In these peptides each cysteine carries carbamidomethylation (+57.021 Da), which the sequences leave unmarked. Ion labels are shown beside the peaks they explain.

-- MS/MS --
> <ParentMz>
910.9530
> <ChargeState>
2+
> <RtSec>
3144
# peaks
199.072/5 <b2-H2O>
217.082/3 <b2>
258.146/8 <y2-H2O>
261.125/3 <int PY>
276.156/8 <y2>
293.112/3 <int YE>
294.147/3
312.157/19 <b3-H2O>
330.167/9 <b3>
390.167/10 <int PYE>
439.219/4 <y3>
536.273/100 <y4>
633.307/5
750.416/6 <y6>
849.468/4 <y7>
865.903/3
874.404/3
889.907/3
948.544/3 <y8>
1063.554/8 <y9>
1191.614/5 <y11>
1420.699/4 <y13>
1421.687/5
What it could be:
  ESLANDGADVVTIPYEK: almost certain
Modifications: none | Precursor mass error: +4.1 ppm | Intensity explained: 90% | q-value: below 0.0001 | Organism: Brucella abortus | Residues whose order the peaks leave open: E1-S2, N5-D6, G7-A8, T12-I13, E16-K17

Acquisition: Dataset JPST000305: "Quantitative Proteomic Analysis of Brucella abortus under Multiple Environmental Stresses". Species of origin: Brucella abortus. The sample: strain: 104-M; material: cells. Digestion: trypsin. MS instrument: Q Exactive.